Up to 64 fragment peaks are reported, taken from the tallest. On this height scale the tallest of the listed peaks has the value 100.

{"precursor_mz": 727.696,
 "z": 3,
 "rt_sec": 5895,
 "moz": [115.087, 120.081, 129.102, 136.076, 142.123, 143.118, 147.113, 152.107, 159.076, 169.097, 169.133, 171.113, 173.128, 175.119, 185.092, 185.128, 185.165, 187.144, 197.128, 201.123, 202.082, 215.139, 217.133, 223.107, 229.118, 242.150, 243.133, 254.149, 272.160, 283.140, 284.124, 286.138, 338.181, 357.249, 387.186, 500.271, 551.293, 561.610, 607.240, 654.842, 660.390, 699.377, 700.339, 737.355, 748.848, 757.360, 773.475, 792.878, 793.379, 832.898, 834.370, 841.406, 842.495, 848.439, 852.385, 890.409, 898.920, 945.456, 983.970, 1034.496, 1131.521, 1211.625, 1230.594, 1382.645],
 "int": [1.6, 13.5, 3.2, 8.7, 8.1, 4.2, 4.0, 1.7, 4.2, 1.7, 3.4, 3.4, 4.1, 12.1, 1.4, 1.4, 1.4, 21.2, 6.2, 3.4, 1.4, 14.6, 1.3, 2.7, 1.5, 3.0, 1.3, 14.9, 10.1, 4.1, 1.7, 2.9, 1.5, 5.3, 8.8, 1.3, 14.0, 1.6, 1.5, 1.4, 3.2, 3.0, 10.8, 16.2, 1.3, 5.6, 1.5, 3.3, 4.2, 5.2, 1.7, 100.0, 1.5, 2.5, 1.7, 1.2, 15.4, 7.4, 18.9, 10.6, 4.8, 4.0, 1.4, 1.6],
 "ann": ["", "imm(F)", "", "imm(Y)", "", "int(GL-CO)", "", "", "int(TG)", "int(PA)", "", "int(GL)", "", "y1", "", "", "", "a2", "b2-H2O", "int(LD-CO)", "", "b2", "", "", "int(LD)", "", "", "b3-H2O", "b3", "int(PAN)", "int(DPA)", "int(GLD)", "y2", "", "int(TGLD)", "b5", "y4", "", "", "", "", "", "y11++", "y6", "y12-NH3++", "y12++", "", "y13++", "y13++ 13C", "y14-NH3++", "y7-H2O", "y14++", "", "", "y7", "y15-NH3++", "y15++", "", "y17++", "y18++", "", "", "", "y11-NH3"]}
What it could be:
1. ITGLDPANPFFRN[Deamidated]ADVNYR | confident
Modifications: deamidation on N13
Molecular formula: C98H145N27O30
Calculated mass: 2180.0651 Da
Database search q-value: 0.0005
From protein: Inactive pancreatic lipase-related protein 1 (Pnliprp1, A0A2B4SNE4)
Observed mass: 2180.066 Da
Stretches of unproven order: P9-R12, A14-D15, V16-N17

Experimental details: For digestion, trypsin was used. Which instrument? Q Exactive HF.